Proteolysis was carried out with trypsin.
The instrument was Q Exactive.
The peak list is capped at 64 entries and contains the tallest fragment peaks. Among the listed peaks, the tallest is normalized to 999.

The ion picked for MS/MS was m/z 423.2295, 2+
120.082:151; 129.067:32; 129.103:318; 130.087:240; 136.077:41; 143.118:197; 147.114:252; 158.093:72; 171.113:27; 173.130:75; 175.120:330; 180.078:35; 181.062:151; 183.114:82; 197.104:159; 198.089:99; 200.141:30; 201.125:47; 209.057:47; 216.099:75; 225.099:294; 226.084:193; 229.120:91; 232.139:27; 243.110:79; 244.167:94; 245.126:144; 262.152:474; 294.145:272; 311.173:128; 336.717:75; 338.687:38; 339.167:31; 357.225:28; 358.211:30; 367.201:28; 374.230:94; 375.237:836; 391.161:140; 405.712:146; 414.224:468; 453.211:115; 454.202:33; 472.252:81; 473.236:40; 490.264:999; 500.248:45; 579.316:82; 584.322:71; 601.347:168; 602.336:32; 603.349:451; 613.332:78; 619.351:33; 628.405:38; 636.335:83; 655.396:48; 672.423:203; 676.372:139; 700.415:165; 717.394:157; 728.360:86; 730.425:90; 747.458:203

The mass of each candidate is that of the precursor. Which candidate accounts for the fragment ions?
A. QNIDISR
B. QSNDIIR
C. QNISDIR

A, QNIDISR. Matching b and y ions: 7 for A, 3 for B and 5 for C.

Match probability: 99%
Interpreted peaks:
- 175.120: y1
- 262.152: y2
- 375.237: y3
- 490.264: y4
- 603.349: y5
- 717.394: y6
- 243.110: b2
- 158.093: y1-NH3
- 245.126: y2-NH3
- 357.225: y3-H2O
- 358.211: y3-NH3
- 472.252: y4-H2O
- 473.236: y4-NH3
- 225.099: b2-H2O
- 226.084: b2-NH3
- 339.167: b3-NH3
- 453.211: b4-H2O
- 414.224: prec-H2O²⁺
- 173.130: internal IS-CO
- 183.114: internal IS-H2O
- 201.125: internal IS
- 229.120: internal ID